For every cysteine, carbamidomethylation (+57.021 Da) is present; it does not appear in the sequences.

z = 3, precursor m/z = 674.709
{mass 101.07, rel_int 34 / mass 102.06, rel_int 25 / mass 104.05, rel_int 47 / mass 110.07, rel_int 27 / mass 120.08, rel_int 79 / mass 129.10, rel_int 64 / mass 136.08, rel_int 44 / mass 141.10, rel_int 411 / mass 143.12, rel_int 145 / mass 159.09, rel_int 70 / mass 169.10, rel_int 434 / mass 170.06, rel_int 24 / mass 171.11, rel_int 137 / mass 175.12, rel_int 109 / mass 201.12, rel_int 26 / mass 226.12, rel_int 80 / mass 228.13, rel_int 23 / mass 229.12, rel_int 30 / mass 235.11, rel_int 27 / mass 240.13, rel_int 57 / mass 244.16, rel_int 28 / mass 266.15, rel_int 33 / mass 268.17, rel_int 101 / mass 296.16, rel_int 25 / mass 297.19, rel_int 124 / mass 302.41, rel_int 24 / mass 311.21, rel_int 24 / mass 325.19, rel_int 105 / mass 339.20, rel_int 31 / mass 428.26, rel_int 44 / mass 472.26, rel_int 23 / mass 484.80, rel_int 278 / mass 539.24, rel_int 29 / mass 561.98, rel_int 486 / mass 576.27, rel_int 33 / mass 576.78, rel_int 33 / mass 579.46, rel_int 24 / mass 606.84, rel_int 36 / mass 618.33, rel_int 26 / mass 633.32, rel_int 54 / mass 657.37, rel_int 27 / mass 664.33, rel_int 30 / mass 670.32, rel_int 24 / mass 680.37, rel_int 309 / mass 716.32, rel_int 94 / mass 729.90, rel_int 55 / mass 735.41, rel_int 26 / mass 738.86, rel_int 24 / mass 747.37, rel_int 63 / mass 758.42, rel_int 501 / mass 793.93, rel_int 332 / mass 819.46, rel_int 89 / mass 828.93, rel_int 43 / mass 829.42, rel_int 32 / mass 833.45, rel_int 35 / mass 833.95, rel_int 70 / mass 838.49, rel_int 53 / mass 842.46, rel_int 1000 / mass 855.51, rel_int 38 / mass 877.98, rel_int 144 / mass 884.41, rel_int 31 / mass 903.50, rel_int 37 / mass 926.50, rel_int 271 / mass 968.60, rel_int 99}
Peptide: VAPAPAGVFT(fo)DIPISNIRR
Assignment confidence: 85%
Alternatives: -
Elemental formula: C91H148N26O26
Explained intensity: 74%
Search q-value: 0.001
Protein match: Dihydrolipoyllysine-residue acetyltransferase component of pyruvate dehydrogenase complex, mitochondrial (Dlat, Q8BMF4)
Organism: Mus musculus
Measured neutral mass: 2021.105 Da
Order not shown by the fragments: V1-A2, T10-D11, P13-R18
What each peak is: 175.12 (y1) | 855.51 (y7) | 428.26 (y7++) | 968.60 (y8) | 484.80 (y8++) | 606.84 (y10++) | 680.37 (y11++) | 729.90 (y12++) | 758.42 (y13++) | 793.93 (y14++) | 842.46 (y15++) | 877.98 (y16++) | 926.50 (y17++) | 171.11 (b2) | 268.17 (b3) | 339.20 (b4) | 838.49 (y7-NH3) | 833.45 (y15-H2O++) | 833.95 (y15-NH3++) | 143.12 (a2) | 311.21 (a4) | 141.10 (int AP-CO) | 169.10 (int AP) | 201.12 (int IS) | 226.12 (int PAG) | 228.13 (int NI) | 229.12 (int DI) | 240.13 (int APA) | 266.15 (int PAP) | 325.19 (int PAGV) | 472.26 (int PAGVF) | 120.08 (imm F)

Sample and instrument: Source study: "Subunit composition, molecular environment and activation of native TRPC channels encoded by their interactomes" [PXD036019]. Species listed for the study: Mus musculus and Rattus norvegicus. Brain plasma membrane-enriched fractions solubilised in ComplexioLyte CL-47 or CL-91; anti-TRPC antibody affinity purification on Dynabeads; SDS-PAGE, lanes split at 50 kDa, in-gel tryptic digest; nanoLC C18, positive-mode DDA on LTQ Orbitrap XL or Q Exactive HF-X. Recorded for this sample: material: brain plasma membrane-enriched fraction; genotype: TRPC1 knockout; treatment: affinity purification with anti-TRPC1 antibodies (1A+1B); extract: solubilised in ComplexioLyte CL-91. Digest: trypsin.